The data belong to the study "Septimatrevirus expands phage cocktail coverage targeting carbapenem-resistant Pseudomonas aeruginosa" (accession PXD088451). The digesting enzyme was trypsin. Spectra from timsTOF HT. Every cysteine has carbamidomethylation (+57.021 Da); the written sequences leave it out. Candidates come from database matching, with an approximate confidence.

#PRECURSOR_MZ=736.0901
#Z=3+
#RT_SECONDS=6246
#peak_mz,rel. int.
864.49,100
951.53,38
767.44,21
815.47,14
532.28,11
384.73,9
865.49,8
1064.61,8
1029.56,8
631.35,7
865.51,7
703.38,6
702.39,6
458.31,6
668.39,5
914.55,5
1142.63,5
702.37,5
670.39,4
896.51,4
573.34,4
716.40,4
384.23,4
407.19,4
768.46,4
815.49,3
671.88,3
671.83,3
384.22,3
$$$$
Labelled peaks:
mz,ion
864.49,y8
951.53,y9
767.44,y7
815.47,b8
532.28,b5
1064.61,y10
1029.56,b10
631.35,b6
702.39,b7
458.31,y4
914.55,b9
1142.63,b11
670.39,y6
896.51,b9-H2O
573.34,y5
384.23,y7(2+)
Peptide: VFVGEVAIVDIISPPPDIGIR
How sure: 0.99
Competing matches: none close
PTMs: none | Molecular formula: C103H168N24O29 | Backbone bonds with an ion: 13 of 20 | Protein match: Phage protein (A0A6M4B7D8) | Precursor neutral mass: 2205.248 Da